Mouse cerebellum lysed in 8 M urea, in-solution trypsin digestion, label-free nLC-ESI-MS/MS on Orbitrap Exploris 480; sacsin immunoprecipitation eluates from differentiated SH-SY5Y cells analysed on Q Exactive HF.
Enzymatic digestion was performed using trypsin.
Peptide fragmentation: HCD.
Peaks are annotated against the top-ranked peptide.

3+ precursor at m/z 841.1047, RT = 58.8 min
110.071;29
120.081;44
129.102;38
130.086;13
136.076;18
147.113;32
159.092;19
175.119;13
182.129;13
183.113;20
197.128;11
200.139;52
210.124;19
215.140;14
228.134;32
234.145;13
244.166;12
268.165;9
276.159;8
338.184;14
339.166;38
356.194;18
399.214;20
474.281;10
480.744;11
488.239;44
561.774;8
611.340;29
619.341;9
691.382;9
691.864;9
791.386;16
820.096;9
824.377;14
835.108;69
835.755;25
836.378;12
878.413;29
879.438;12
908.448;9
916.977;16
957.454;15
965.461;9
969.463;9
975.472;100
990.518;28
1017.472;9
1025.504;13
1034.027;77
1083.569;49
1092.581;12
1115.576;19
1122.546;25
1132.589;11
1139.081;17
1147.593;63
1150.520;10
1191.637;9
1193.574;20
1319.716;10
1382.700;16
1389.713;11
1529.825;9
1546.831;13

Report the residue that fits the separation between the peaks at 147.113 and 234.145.
The gap amounts to 87.032; the matching residue is serine (S) at residue mass 87.032.

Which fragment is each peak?
- y1+, 147.113
- y2+, 234.145
- y6+, 619.341
- y8+, 791.386
- y9+, 878.413
- y10+, 975.472
- y10++, 488.239
- y11+, 1122.546
- y11++, 561.774
- y12+, 1193.574
- y14+, 1389.713
- y18++, 916.977
- y19++, 990.518
- y20++, 1034.027
- y21++, 1083.569
- y22++, 1147.593
- b2+, 228.134
- b3+, 356.194
- b14+, 1546.831
- y1-H2O+, 129.102
- y1-NH3+, 130.086
- y10-H2O+, 957.454
- y20-NH3++, 1025.504
- y22-NH3++, 1139.081
- b2-H2O+, 210.124
- b3-H2O+, 338.184
- b3-NH3+, 339.166
- b10-NH3+, 1115.576
- b13-H2O++, 691.382
- b14-NH3+, 1529.825
- a2+, 200.139
- precursor-H2O+++, 835.108
- internal-PV, 197.128
- internal-PVA, 268.165
- immonium F, 120.081

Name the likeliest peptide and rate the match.
QVQVSFSSRIPVAFPSGDANSLSK (confidence 99%)

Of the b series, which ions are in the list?
b2, b3 and b14.

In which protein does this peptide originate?
DmX-like protein 2 (Dmxl2, Q8BPN8, Mus musculus), residues 537 to 560.